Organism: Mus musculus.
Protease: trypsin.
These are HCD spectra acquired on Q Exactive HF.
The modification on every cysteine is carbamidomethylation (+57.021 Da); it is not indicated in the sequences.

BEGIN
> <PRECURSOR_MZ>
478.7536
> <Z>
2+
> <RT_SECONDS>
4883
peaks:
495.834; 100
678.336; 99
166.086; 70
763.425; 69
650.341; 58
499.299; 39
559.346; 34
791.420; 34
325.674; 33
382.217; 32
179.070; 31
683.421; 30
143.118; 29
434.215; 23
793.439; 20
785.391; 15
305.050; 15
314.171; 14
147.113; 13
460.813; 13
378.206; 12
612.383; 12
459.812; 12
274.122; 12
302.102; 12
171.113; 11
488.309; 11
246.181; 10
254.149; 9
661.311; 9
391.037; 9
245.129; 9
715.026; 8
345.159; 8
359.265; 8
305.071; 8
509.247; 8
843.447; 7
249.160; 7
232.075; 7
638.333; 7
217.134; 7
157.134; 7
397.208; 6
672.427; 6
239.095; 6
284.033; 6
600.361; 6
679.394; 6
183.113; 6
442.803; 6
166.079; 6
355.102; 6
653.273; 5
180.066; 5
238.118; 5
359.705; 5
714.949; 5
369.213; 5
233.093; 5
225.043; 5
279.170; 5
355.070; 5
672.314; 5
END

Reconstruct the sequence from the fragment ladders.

The precursor at m/z 478.7536, charge 2+, has a neutral mass of 955.493 Da.

Beginning at water plus a proton (19.018), read the y ions from the C-terminus:
y1 166.086: +147.068 = F
y2 279.170: +113.084 = L/I
y 679.394: +400.224 = unidentified residues
y 793.439: +114.045 = N
Remainder from the last y ion to MH+: 163.06 = Y

b ions in order from the N-terminus, measured from a proton (1.007):
b 434.215: +433.208 = unidentified residues
b 678.336: +244.121 = tentatively F + P, or L/I + M, order unknown
b 791.420: +113.084 = L/I
Last b ion to MH+ minus water: 147.07 = F

Joining the ladders at b 434.215 and y 679.394: 156.10 = R

The steps fix YNR<244.121>LF, where a mass stands for residues that they leave open. Mass does not tell L from I, so L stands for either.

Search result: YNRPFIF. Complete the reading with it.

244.121 = PF (calculated 244.121)
Peptide mass: 955.492 Da (calculated).

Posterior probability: 95%
Explained peaks: 166.086 is y(1), 279.170 is y(2), 679.394 is y(5), 793.439 is y(6), 434.215 is b(3), 678.336 is b(5), 791.420 is b(6), 661.311 is b(5)-NH3, 650.341 is a(5), 763.425 is a(6)